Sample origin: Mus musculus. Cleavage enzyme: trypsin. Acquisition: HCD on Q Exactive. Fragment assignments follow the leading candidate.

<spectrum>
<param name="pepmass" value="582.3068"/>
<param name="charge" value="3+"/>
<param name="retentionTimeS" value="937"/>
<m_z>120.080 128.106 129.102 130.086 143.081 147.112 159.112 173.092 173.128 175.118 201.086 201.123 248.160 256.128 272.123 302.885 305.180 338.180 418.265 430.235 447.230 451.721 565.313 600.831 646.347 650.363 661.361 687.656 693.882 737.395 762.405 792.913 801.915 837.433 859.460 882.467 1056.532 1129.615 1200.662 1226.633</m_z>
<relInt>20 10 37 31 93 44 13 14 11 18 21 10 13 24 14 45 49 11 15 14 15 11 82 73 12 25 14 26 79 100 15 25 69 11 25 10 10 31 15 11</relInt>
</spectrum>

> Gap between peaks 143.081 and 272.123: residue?
Difference 129.042, in line with glutamate (E) (residue mass 129.043).

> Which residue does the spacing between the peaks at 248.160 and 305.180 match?
With a residue mass of 57.021, glycine (G) matches the gap of 57.020.

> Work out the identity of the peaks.
- y1, 147.112
- y2, 248.160
- y3, 305.180
- y4, 418.265
- y10, 1129.615
- y10(2+), 565.313
- y11, 1200.662
- y11(2+), 600.831
- y12(2+), 650.363
- y13(2+), 693.882
- y14(2+), 737.395
- y15(2+), 801.915
- y16(2+), 837.433
- b2, 143.081
- b3, 272.123
- y1-H2O, 129.102
- y1-NH3, 130.086
- y4-NH3(2+), 201.123
- y15-H2O(2+), 792.913
- AE-CO internal, 173.092
- AE internal, 201.086
- APS internal, 256.128

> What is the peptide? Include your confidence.
1) AAESSVAPSREELLGTK | 99%

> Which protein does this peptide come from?
Small ribosomal subunit protein mS35 (Mrps35, Q8BJZ4), residues 268 to 284.

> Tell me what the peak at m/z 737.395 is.
m/z: 737.395 | Ion: y14(2+) | Description: the last 14 residues (SSVAPSREELLGTK), charge 2+